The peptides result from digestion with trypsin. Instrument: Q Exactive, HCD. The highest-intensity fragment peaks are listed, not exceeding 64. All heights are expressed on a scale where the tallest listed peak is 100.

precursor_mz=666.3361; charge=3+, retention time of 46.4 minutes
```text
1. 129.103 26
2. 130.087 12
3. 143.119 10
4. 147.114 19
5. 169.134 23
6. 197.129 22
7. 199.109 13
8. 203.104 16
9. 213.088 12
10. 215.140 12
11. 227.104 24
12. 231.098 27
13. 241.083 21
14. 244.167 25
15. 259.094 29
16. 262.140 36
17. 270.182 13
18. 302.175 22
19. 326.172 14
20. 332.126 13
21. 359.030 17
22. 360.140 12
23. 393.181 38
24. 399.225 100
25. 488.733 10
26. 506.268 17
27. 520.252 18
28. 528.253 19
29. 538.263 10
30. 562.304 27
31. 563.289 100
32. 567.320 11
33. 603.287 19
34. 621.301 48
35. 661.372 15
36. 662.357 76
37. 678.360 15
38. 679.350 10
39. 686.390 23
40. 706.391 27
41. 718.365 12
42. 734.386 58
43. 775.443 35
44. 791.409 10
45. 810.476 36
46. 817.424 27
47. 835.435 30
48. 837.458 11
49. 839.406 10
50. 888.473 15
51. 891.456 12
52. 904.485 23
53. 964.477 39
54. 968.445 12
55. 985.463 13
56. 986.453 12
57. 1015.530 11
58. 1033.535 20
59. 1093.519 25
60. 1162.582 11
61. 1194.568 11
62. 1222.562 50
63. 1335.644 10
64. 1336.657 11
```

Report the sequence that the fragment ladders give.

The precursor sits at m/z 666.3361 with charge 3+, so the neutral mass is 1995.986 Da.

y ions read from the C-terminal end; the starting point is water plus a proton (19.018):
y1 147.114: +128.096 = K
y2 262.140: +115.026 = possibly D
y3 393.181: +131.041 = M
y4 506.268: +113.087 = L/I
y5 563.289: +57.021 = G
y6 662.357: +99.068 = V
y7 775.443: +113.086 = L/I
y8 904.485: +129.042 = E
y9 1033.535: +129.050 = E
Going from the last y ion to the whole peptide (MH+): 963.46 = a gap (residues unknown)

Starting from a proton (1.007), the b series reads from the N-terminus:
b? 520.252: +519.245 = a gap (residues unknown)
b? 621.301: +101.049 = T
b? 734.386: +113.085 = L/I
b? 835.435: +101.049 = T
b? 964.477: +129.042 = E
b? 1093.519: +129.042 = E
b? 1222.562: +129.043 = E
b? 1335.644: +113.082 = L/I

Putting the steps together: [519.245 Da]TLTEEELVGLM[115.026 Da]K. This is not a full sequence. Each L may be isoleucine.

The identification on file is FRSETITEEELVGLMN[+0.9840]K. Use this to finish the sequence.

- FRSE: calculated 519.244, observed 519.245
- N[+0.9840]: calculated 115.027, observed 115.026
Its calculated mass is 1995.982 Da, and the precursor gives 1995.986.

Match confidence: 0.99
Marked peaks: y1 = 147.114, y2 = 262.140, y3 = 393.181, y4 = 506.268, y5 = 563.289, y6 = 662.357, y7 = 775.443, y8 = 904.485, y9 = 1033.535, b4 = 520.252, b5 = 621.301, b6 = 734.386, b7 = 835.435, b8 = 964.477, b9 = 1093.519, b10 = 1222.562, b11 = 1335.644, y1-H2O = 129.103, y1-NH3 = 130.087, b5-H2O = 603.287, b7-H2O = 817.424, b9-H2O^2+ = 538.263, a6 = 706.391, a10 = 1194.568, internal TI-H2O = 197.129, internal ET-CO = 203.104, internal ET-H2O = 213.088, internal TI = 215.140, internal ET = 231.098, internal EE-H2O = 241.083, internal EE = 259.094, internal LVG = 270.182, internal TEE = 360.140, internal ELVG = 399.225, b11 isotope = 1336.657